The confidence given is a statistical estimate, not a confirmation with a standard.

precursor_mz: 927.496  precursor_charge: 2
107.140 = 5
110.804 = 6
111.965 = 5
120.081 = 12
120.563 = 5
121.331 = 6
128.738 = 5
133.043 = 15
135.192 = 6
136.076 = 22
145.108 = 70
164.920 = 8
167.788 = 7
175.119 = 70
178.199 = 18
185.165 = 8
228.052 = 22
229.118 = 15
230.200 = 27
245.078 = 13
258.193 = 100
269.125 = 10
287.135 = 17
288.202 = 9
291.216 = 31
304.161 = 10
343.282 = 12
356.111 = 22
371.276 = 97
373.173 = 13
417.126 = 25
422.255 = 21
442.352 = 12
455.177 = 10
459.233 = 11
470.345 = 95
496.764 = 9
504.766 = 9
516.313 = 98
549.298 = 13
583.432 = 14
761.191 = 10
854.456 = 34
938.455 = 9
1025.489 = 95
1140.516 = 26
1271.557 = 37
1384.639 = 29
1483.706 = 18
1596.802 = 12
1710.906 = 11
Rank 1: [iTRAQ4plex]-IIVIMDSYGSDLVER
ID confidence: very strong
Lower-ranked matches: none
Modifications: an iTRAQ 4-plex tag on the N-terminus; Elemental formula: C79[13C]3H136N19[15N]O26S; Monoisotopic mass: 1852.9726 Da; Share of listed intensity explained: 71%; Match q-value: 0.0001; Source protein: Long-chain-fatty-acid--CoA ligase 1 (Acsl1, P41216)
Labelled peaks: 136.076: immonium Y; 145.108: tag ion; 175.119: y1+; 229.118: internal DL; 230.200: a1+; 258.193: b1+; 287.135: y2-NH3+; 304.161: y2+; 343.282: a2+; 371.276: b2+; 373.173: internal GSDL; 442.352: a3+; 470.345: b3+; 516.313: y4+; 583.432: b4+; 938.455: y8+; 1025.489: y9+; 1140.516: y10+; 1271.557: y11+; 1384.639: y12+; 1483.706: y13+; 1596.802: y14+

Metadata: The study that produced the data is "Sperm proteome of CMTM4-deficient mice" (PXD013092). Organism: Mus musculus. Sample conditions: material: sperm; itraq mix: Cmtm4 knockout and wild type. Protein digestion was performed with trypsin. What were the spectra measured on? Q Exactive.